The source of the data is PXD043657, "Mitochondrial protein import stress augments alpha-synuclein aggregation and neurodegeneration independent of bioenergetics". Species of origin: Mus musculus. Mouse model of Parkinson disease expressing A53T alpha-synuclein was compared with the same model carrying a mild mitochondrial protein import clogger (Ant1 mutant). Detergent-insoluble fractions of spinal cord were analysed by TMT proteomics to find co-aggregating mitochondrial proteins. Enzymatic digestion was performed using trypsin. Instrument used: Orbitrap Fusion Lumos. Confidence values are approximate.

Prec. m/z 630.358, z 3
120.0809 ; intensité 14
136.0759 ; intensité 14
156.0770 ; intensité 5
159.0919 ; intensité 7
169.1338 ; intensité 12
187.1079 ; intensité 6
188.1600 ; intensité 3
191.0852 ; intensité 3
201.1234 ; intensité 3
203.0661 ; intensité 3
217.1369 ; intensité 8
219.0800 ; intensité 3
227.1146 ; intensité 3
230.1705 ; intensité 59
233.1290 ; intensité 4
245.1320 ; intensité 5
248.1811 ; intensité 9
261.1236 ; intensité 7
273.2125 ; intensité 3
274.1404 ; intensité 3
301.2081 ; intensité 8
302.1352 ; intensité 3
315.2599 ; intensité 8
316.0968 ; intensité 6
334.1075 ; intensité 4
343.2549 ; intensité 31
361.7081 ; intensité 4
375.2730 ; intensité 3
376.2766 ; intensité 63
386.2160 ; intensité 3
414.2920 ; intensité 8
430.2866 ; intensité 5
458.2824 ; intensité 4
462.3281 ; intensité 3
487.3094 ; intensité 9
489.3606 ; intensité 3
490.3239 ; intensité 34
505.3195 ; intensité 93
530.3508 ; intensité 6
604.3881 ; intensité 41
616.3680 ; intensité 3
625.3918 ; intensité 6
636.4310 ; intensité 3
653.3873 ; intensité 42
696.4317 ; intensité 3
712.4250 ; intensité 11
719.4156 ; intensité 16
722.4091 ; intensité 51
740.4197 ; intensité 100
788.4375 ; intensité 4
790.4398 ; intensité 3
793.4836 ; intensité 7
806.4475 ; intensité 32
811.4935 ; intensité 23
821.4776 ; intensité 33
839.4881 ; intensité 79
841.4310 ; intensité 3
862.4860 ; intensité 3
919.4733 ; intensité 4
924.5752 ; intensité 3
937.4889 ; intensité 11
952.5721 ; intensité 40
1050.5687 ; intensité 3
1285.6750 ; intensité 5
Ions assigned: {"740.4197": "b4", "505.3195": "y2", "839.4881": "b5", "376.2766": "y1", "230.1705": "whole tag", "722.4091": "b4-H2O", "653.3873": "b3", "604.3881": "y3", "952.5721": "b6", "490.3239": "b2", "821.4776": "b5-H2O", "806.4475": "y5", "343.2549": "b1", "811.4935": "a5", "719.4156": "y4", "120.0809": "immonium F", "136.0759": "immonium Y", "712.4250": "a4", "937.4889": "y6", "487.3094": "y2-H2O", "315.2599": "a1", "217.1369": "internal LM-CO", "625.3918": "a3", "187.1079": "internal SV", "316.0968": "internal MSD-H2O", "1285.6750": "b9", "245.1320": "internal LM", "919.4733": "y6-H2O", "788.4375": "y5-H2O", "334.1075": "internal MSD", "1050.5687": "y7", "219.0800": "internal MS", "924.5752": "a6", "462.3281": "a2", "191.0852": "internal MS-CO", "302.1352": "internal SDV", "203.0661": "internal SD"}
Best hit: (tmt)-LFYSVLMSDVEK(tmt)
Reliability: near certain
PTMs: a TMT 6/10/11-plex tag on the N-terminus and a TMT 6/10/11-plex tag on K12; Molecular formula: C82[13C]8H143N15[15N]2O24S; Calculated monoisotopic mass: 1888.0422 Da; Order not shown by the fragments: none